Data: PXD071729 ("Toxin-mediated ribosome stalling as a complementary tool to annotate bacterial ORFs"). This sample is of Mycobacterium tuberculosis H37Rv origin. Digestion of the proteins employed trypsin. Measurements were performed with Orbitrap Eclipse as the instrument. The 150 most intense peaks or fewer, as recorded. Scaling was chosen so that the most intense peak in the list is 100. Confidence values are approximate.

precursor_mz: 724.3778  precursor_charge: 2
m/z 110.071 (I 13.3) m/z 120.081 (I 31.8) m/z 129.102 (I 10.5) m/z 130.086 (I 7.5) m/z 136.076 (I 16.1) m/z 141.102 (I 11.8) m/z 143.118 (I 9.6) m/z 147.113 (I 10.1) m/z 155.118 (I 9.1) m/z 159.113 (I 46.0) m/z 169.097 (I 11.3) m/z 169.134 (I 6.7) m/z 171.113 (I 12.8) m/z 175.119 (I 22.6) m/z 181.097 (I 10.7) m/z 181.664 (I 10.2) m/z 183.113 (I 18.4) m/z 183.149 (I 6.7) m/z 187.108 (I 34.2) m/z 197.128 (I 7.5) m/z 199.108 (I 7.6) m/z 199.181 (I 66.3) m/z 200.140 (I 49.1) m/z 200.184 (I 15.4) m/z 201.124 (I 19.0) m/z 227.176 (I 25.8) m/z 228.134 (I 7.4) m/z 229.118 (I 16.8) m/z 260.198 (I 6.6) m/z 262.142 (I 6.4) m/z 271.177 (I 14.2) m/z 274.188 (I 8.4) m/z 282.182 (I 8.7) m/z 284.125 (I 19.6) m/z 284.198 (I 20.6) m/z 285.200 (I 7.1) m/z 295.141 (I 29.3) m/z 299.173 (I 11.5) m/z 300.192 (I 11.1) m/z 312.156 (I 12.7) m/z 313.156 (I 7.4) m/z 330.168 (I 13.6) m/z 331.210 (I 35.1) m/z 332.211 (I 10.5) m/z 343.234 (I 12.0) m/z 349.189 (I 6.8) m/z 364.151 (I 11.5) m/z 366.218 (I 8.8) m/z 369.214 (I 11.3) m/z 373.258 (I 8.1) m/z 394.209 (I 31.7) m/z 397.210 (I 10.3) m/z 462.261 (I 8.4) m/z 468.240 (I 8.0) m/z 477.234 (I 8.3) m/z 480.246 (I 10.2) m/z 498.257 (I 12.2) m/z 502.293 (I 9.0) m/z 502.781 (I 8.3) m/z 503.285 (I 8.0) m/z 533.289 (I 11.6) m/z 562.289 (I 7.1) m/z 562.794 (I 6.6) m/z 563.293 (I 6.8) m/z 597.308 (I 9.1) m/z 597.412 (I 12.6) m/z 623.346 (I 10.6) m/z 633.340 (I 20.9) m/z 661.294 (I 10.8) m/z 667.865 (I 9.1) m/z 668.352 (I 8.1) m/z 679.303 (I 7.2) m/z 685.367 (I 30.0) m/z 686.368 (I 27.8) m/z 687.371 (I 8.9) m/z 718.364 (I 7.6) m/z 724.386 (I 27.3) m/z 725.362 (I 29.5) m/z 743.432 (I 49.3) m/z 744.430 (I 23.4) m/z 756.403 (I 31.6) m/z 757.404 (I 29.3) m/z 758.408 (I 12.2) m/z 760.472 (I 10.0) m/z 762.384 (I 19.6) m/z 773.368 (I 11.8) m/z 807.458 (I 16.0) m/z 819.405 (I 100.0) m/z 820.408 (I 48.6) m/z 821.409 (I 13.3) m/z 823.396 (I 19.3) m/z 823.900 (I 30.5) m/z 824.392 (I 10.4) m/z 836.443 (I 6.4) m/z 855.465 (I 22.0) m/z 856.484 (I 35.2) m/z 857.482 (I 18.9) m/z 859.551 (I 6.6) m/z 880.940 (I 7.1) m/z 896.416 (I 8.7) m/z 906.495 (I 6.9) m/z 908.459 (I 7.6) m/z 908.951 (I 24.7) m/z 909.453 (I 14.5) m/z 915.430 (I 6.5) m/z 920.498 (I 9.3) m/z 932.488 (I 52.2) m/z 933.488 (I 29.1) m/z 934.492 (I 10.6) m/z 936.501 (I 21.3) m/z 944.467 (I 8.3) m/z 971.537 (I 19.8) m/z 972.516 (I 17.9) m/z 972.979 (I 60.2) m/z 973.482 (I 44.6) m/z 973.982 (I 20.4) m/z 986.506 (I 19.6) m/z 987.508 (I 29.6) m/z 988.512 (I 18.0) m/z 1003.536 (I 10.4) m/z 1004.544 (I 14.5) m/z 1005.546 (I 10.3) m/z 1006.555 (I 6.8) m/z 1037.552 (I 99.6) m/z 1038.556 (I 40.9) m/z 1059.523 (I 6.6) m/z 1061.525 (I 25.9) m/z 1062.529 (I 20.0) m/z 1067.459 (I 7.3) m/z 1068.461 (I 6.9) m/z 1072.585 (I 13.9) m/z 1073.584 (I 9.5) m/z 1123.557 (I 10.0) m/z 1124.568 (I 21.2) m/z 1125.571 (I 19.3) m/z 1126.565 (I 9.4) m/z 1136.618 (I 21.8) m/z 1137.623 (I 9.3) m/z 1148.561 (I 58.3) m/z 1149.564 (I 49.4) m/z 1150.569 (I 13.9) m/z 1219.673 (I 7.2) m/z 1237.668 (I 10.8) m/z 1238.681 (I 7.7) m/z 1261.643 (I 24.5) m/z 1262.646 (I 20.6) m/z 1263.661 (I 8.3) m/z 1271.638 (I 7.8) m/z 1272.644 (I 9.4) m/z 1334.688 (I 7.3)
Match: SVLSELGEMEVVR (confidence 99%)
PTMs: none
Mass error: +1.5 ppm
Matched intensity: 26%
Backbone bonds with an ion: 10 of 12
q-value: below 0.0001
Source protein: Molybdopterin molybdenumtransferase 1 (moeA1, P9WJQ7)
Species: Mycobacterium tuberculosis
Measured neutral mass: 1446.741 Da
Residues whose order the peaks leave open: S1-V2, M9-E10
Assigned peaks: a2 at 159.113; b2-H2O at 169.097; y1 at 175.119; b2 at 187.108; y2 at 274.188; b3-H2O at 282.182; b3 at 300.192; internal LSE-H2O at 312.156; internal LSE at 330.168; b4-H2O at 369.214; y3 at 373.258; b5-H2O at 498.257; y5 at 633.340; y6 at 762.384; y7 at 819.405; y7 iso1 at 820.408; y7 iso2 at 821.409; y8 at 932.488; y8 iso1 at 933.488; y8 iso2 at 934.492; y9 at 1061.525; y9 iso1 at 1062.529; y10 at 1148.561; y10 iso1 at 1149.564; y10 iso2 at 1150.569; y11 at 1261.643; y11 iso1 at 1262.646; y11 iso2 at 1263.661
Likely also present: LLGAGITSDAFHMVAPAADGVR, charge 3, m/z 723.71; its peaks: b2 at 227.176; b3 at 284.198; y3 at 331.210; y7 at 685.367; y8 at 756.403; y9 at 855.465; y10 at 986.506